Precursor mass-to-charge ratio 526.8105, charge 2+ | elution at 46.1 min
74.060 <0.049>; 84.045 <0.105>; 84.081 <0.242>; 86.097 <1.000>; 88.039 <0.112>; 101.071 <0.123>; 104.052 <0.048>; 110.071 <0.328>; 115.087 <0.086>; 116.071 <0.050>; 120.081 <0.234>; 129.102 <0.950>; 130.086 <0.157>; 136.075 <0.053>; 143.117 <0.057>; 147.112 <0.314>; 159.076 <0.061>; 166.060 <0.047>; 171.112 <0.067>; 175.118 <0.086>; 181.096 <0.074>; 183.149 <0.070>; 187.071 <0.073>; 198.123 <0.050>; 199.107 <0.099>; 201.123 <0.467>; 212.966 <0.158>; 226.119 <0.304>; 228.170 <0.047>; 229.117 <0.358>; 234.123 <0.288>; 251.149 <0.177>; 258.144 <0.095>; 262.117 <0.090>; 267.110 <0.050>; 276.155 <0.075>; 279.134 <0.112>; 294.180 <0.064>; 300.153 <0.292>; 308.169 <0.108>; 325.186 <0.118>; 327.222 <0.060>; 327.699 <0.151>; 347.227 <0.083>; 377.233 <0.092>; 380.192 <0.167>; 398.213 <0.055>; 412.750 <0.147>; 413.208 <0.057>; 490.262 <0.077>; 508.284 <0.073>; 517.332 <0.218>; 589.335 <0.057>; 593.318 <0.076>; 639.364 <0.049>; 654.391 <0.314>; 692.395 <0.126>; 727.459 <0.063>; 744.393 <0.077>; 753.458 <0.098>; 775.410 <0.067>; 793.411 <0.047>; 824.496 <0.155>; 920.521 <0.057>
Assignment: DLAVHGISIK 99%
PTMs: none
Calculated monoisotopic mass: 1051.6026 Da
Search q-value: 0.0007
From protein: Cysteine--tRNA ligase, mitochondrial (CARS2, Q2KIF8)
Location: 524-533
Species: Bos taurus
Neutral mass: 1051.606 Da
Peak annotations:
mz,ion
147.112,y1
347.227,y3
517.332,y5
654.391,y6
327.699,y6++
753.458,y7
377.233,y7++
824.496,y8
412.750,y8++
229.117,b2
300.153,b3
793.411,b8
129.102,y1-H2O
130.086,y1-NH3
775.410,b8-H2O
88.039,a1
201.123,a2
143.117,internal AV-CO
171.112,internal AV
258.144,internal GIS
308.169,internal AVH
84.081,immonium K-NH3
86.097,immonium L/I
110.071,immonium H

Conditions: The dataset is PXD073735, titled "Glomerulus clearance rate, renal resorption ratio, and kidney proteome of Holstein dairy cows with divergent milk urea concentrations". Sample organism: Bos taurus. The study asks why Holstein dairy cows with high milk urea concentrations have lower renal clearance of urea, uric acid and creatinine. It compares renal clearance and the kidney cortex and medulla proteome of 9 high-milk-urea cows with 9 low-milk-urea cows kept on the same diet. Sample conditions: strain: German Holstein; material: kidney cortex and medulla; medium: total mixed ration, 15% crude protein. Proteins were subjected to digestion with trypsin. The data come from Q Exactive HF.